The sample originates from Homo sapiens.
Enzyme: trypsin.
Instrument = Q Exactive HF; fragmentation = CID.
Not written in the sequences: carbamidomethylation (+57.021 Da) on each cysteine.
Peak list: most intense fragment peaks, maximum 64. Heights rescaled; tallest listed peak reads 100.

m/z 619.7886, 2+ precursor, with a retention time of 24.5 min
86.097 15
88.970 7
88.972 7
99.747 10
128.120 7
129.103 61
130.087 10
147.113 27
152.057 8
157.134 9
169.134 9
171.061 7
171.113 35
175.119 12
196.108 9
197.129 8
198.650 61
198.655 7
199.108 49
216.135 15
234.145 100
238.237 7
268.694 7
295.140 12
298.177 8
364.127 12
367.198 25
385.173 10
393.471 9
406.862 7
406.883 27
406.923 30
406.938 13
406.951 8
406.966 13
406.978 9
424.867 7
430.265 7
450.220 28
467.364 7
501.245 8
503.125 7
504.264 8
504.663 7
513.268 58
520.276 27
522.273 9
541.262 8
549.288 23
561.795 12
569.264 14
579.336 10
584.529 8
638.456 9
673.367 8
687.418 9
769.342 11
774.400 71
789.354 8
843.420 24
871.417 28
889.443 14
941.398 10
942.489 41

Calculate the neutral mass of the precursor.
Using (m/z − 1.00728) × 2, the mass is 1237.563 Da.

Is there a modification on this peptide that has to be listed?
Yes. To be listed: phosphorylation on S4.

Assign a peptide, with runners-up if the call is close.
{"TPVS(ph)PQVTDSK": "secure"}

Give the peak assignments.
y1 147.113; y2 234.145; y4 450.220; y5 549.288; y7 774.400; y8 941.398; y10²⁺ 569.264; b2 199.108; b3 298.177; b7 789.354; y1-H2O 129.103; y1-NH3 130.087; y2-H2O 216.135; y8-H3PO4 843.420; y9-H3PO4 942.489; y10-H3PO4²⁺ 520.276; b4-H3PO4 367.198; a2 171.113; PV-CO internal 169.134; PV internal 197.129; PVS(ph) internal 364.127; PQVTD internal 541.262

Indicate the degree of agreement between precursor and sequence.
Expected m/z 619.7869; deviation +2.8 ppm.

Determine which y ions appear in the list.
y1, y2, y4, y5, y7, y8 and y10.

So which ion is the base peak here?
At m/z 234.145: y2, corresponding to the last 2 residues (SK), charge 1+.

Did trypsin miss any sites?
Zero missed sites.